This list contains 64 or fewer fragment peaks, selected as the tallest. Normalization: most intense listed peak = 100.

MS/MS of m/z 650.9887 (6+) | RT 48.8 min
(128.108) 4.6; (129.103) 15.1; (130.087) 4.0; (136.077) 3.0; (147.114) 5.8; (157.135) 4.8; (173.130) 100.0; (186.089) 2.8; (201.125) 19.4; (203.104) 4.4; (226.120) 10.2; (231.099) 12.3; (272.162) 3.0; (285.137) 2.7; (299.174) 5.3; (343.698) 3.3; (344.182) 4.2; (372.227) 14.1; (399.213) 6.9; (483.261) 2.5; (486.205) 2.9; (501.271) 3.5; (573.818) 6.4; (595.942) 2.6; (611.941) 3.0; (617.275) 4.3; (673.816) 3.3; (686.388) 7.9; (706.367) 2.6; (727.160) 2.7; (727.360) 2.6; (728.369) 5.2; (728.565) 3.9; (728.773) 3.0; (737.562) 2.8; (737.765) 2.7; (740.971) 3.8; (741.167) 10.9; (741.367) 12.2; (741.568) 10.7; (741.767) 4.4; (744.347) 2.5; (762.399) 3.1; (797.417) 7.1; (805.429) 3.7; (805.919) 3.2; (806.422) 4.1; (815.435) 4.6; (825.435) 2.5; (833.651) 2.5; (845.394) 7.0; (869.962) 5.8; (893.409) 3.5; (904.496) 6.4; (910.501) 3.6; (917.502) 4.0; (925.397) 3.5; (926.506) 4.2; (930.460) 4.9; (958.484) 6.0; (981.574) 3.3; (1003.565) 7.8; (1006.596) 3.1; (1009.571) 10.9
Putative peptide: SIAIMRPNNLVHFTESKLPQM(ox)ETEGMDEGKEPQK (prob. 45%); SIAIM(ox)RPNNLVHFTESKLPQMETEGMDEGKEPQK (prob. 25%); SIAIMRPNNLVHFTESKLPQMETEGM(ox)DEGKEPQK (prob. 20%)
Observed mass: 3899.889 Da
Ion assignments under the best match: 173.130 (a(2)) | 201.125 (b(2)) | 129.103 (y(1)-H2O) | 372.227 (y(3)) | 231.099 (internal-TE) | 226.120 (internal-PQ) | 686.388 (y(6)) | 797.417 (y(7)-H2O) | 399.213 (y(7)-H2O²⁺) | 147.114 (y(1)) | 930.460 (y(8)) | 815.435 (y(7)) | 203.104 (internal-TE-CO) | 617.275 (y(16)³⁺) | 130.087 (y(1)-NH3) | 501.271 (y(4)) | 343.698 (y(6)²⁺) | 272.162 (b(3)) | 285.137 (internal-HF) | 483.261 (y(4)-H2O)

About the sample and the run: The protease used was trypsin. Tandem mass spectra were obtained on Orbitrap Exploris 480 by means of HCD fragmentation.